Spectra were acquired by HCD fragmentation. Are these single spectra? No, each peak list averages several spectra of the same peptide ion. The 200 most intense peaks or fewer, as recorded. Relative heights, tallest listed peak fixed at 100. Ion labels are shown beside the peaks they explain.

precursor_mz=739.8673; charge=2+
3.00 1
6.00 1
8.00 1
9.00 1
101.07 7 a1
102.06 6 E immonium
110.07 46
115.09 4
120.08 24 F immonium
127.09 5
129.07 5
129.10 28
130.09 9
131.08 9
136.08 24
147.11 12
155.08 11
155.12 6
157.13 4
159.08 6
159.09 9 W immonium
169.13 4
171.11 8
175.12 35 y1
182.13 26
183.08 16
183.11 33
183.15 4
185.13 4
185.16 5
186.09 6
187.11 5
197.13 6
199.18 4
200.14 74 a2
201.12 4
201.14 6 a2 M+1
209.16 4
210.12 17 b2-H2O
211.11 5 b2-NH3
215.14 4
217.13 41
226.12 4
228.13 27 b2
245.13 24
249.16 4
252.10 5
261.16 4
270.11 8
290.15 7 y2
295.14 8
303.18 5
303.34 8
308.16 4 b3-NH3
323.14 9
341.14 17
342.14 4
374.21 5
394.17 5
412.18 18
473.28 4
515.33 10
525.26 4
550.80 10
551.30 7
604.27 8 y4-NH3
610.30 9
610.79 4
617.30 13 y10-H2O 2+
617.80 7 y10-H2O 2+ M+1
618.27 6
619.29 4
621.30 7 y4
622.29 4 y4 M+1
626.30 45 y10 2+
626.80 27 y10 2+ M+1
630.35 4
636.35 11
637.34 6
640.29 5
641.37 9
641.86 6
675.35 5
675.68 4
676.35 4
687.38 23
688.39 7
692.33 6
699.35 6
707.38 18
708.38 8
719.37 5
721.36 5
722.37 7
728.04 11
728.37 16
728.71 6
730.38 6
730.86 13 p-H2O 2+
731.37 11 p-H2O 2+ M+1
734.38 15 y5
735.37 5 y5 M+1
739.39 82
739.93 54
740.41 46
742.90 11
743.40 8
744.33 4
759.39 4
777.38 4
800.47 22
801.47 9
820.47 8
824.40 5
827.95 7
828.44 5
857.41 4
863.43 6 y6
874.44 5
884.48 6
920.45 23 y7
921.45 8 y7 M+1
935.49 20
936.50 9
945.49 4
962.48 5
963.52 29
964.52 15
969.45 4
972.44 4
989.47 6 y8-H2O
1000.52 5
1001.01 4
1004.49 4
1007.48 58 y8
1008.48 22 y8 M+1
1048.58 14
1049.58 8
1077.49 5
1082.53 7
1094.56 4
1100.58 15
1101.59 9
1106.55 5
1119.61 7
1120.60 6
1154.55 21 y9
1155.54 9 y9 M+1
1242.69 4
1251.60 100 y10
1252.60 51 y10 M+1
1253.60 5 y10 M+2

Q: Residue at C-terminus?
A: R (arginine).

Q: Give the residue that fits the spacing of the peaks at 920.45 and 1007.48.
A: The residue mass of serine (S) is 87.03, which matches the gap of 87.03.

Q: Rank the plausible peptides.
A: QVPFSGEIW(diox)IDR (secure, 99%)

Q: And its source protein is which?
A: Glutamine--tRNA ligase (glnS, P00962), residues 379 to 390.